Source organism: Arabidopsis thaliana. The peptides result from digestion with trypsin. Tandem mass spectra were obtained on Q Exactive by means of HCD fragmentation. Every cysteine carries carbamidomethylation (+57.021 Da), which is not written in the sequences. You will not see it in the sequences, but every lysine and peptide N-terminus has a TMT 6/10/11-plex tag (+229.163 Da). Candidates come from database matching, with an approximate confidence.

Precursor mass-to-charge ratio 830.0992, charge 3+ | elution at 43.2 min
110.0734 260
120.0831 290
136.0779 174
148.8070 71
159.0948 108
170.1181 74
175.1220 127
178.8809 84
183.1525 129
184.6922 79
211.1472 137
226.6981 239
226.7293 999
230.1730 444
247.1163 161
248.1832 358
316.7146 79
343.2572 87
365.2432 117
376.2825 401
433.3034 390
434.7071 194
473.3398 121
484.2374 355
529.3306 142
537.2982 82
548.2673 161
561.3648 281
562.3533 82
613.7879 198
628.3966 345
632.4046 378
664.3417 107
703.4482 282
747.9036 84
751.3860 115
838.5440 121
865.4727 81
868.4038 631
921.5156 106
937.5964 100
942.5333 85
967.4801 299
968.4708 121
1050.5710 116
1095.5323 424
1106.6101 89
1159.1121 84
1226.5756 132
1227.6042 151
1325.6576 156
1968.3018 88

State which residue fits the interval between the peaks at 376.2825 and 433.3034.
A residue mass of 57.0215, that of glycine (G), matches the observed gap of 57.0209.

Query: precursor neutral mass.
From (m/z − 1.00728) × 3 we get 2487.276 Da.

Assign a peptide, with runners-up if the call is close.
GYSSEDVQMVIESMAAQGK (0.99)

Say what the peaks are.
m/z 376.2825: y1+
m/z 433.3034: y2+
m/z 561.3648: y3+
m/z 632.4046: y4+
m/z 703.4482: y5+
m/z 921.5156: y7+
m/z 1050.5710: y8+
m/z 537.2982: b3+
m/z 868.4038: b6+
m/z 967.4801: b7+
m/z 1095.5323: b8+
m/z 1226.5756: b9+
m/z 1325.6576: b10+
m/z 136.0779: imm(Y)
m/z 230.1730: tag ion
m/z 968.4708: b7+ isotope